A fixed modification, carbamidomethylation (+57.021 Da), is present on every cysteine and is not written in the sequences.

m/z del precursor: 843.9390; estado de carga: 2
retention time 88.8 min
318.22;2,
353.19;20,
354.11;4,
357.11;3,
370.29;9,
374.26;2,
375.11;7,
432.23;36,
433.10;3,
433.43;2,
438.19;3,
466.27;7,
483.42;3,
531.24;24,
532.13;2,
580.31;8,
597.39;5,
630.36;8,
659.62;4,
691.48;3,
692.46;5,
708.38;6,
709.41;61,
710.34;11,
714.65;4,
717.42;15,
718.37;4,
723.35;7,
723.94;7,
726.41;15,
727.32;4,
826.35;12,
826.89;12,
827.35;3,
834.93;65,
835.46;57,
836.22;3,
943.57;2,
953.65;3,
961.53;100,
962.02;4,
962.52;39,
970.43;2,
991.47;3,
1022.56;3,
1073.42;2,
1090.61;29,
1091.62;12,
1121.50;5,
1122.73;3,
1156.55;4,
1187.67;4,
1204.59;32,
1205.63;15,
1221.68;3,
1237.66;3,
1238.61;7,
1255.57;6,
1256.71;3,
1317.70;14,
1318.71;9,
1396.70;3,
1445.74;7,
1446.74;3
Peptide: QLQLNEPFSVVGGGGGK
Est. probability: 99%
Mods: none
Elemental formula: C74H119N21O24
Calculated monoisotopic mass: 1685.8737 Da
Mass error: -6.1 ppm
Explained intensity: 76%
Backbone bonds with an ion: 11 of 16
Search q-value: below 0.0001
Precursor neutral mass: 1685.863 Da
Explained peaks: {"y4": 318.22, "b3-NH3": 353.19, "b3-NH3 isotope": 354.11, "y5-H2O": 357.11, "b3": 370.29, "y5": 375.11, "y6": 432.23, "y6 isotope": 433.10, "b4-NH3": 466.27, "b4": 483.42, "y7": 531.24, "y7 isotope": 532.13, "b5-NH3": 580.31, "b5": 597.39, "y8": 630.36, "b6-H2O": 708.38, "b6-NH3": 709.41, "b6-NH3 isotope": 710.34, "y9": 717.42, "y9 isotope": 718.37, "y15(2+)": 723.35, "b6": 726.41, "b6 isotope": 727.32, "parent-H2O(2+)": 834.93, "y11-H2O": 943.57, "y11": 961.53, "b8": 970.43, "y12": 1090.61, "y12 isotope": 1091.62, "b10": 1156.55, "y13-NH3": 1187.67, "y13": 1204.59, "y13 isotope": 1205.63, "b11-H2O": 1237.66, "b11-NH3": 1238.61, "b11": 1255.57, "b11 isotope": 1256.71, "y14": 1317.70, "y14 isotope": 1318.71, "y15": 1445.74, "y15 isotope": 1446.74}

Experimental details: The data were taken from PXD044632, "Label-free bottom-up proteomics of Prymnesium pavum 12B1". The sample was obtained from Prymnesium parvum. The sample: strain: 12B1; material: lyophilized cell pellet; extract: tryptic peptides (urea/SDS lysate). Protein cleavage by trypsin. Data were collected with CID fragmentation on Orbitrap Fusion. Fragments were measured at unit resolution, so match them within 0.5 m/z.